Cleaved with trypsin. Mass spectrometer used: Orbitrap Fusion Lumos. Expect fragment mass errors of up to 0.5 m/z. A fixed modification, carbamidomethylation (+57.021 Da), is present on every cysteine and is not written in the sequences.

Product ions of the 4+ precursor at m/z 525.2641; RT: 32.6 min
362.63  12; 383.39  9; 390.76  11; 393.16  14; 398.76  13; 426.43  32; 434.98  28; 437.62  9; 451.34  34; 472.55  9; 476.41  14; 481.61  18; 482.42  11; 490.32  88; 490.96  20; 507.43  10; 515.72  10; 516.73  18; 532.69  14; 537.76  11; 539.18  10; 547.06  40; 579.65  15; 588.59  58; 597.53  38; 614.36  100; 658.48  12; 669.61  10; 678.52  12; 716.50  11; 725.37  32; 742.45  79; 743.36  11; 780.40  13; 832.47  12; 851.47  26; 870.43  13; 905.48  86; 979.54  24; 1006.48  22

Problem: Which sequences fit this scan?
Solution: KEHSQGLAQLTYQYFER, 0.99

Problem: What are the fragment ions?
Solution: y4 at 614.36, b9++ at 490.32, y6 at 905.48, y5 at 742.45, b11-H2O++ at 588.59, b10++ at 547.06, b11++ at 597.53, y3 at 451.34, b8++ at 426.43, y5-NH3 at 725.37, b8 at 851.47, b9 at 979.54, y7 at 1006.48, b7 at 780.40, y11++ at 716.50, b7++ at 390.76, y5 13C at 743.36

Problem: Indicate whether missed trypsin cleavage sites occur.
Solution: 1, after K1.

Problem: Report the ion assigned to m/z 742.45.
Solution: At m/z 742.45: y5, corresponding to the last 5 residues (QYFER), charge 1+.